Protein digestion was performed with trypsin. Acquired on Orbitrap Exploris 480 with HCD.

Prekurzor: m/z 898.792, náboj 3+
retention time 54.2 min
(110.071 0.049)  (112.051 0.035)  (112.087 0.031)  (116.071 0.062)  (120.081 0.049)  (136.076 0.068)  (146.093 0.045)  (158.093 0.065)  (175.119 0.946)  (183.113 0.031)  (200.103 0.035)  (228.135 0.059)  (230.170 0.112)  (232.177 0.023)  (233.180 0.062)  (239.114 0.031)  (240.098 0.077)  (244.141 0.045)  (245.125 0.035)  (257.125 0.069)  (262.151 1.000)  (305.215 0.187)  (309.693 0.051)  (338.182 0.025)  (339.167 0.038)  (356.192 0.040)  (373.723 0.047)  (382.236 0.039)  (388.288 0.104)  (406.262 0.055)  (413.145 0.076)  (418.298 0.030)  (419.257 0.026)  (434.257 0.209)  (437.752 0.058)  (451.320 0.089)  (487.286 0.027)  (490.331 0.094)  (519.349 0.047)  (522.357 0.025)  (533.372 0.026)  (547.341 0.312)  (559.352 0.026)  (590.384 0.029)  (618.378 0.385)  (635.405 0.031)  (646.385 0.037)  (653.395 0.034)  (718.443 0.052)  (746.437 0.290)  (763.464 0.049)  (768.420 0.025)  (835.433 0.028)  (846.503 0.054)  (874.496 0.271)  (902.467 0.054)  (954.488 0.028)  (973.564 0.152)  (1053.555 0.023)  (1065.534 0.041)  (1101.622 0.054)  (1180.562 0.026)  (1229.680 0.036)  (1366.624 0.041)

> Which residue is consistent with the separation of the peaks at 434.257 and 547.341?
Delta = 113.084; match: leucine or isoleucine (L/I) (residue mass 113.084).

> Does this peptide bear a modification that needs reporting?
Yes, the peptide has a TMTpro tag on the N-terminus, a TMTpro tag on K15 and trioxidation on C16.

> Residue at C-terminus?
Arginine, i.e. R.

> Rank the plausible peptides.
[TMTpro]-ELAQQVQQVADDYGK[TMTpro]C[Trioxidation]SR, 0.90

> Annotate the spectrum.
mz,ion
175.119,y1
262.151,y2
413.145,y3
902.467,y5
1065.534,y6
1180.562,y7
1366.624,y9
434.257,b1
547.341,b2
618.378,b3
746.437,b4
874.496,b5
973.564,b6
1101.622,b7
1229.680,b8
158.093,y1-NH3
244.141,y2-H2O
245.125,y2-NH3
406.262,a1
519.349,a2
590.384,a3
718.443,a4
846.503,a5
200.103,AQ internal
228.135,QV internal
257.125,QQ internal
356.192,QQV internal
490.331,GK[TMTpro] internal
653.395,YGK[TMTpro] internal
768.420,DYGK[TMTpro] internal
112.087,immonium R-NH3
136.076,immonium Y
305.215,cleaved tag